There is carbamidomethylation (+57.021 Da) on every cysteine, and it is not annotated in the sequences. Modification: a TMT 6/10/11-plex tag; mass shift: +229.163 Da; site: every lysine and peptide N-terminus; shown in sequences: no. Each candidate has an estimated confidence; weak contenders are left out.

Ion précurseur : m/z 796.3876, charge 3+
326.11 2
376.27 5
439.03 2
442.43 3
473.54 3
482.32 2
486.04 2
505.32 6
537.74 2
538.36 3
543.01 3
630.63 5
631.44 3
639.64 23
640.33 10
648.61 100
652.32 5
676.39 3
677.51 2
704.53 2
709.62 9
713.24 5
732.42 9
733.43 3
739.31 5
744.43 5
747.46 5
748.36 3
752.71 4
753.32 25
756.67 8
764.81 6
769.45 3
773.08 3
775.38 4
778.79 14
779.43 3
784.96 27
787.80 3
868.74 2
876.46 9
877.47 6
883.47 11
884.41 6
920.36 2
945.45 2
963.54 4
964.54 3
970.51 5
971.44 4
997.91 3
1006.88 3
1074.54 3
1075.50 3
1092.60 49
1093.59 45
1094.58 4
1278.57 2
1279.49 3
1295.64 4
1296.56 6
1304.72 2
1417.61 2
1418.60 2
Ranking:
#1 IAFDAESEPNNSSGSM(+15.99)EK [99%]
Mass error: +1.9 ppm
Intensity explained: 58%
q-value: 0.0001
From protein: Engulfment and cell motility protein 1 (ELMO1, Q92556)
Taxon: Homo sapiens
Order not fixed by the main ion series: I1-D4, P9-N11, S13-G14, S15-M16
Fragment annotation:
376.27 y1
505.32 y2
739.31 y4
883.47 y6
970.51 y7
1295.64 y10
648.61 y10 2+
756.67 y12 2+
676.39 b4
747.46 b5
876.46 b6
963.54 b7
1092.60 b8
1417.61 b11
709.62 b11 2+
753.32 b12 2+
779.43 y5-NH3
1278.57 y10-NH3
1074.54 b8-H2O
639.64 y10-H2O 2+ or y10-NH3 2+
748.36 b5 13C
877.47 b6 13C
884.41 y6 13C
1418.60 b11 13C

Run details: Taxonomy: Homo sapiens. Conditions of this sample: run type: fraction series; strain: Jurkat; material: cells; health: T-cell acute lymphoblastic leukemia cell line; time: 4 hours; tmt channels: vehicle (DMSO) x3, ALV1 1 µM, ALV2 1 µM; fraction: 3. The proteins were cleaved with trypsin. Acquisition: CID on Orbitrap Fusion Lumos. Expect fragment mass errors of up to 0.5 m/z.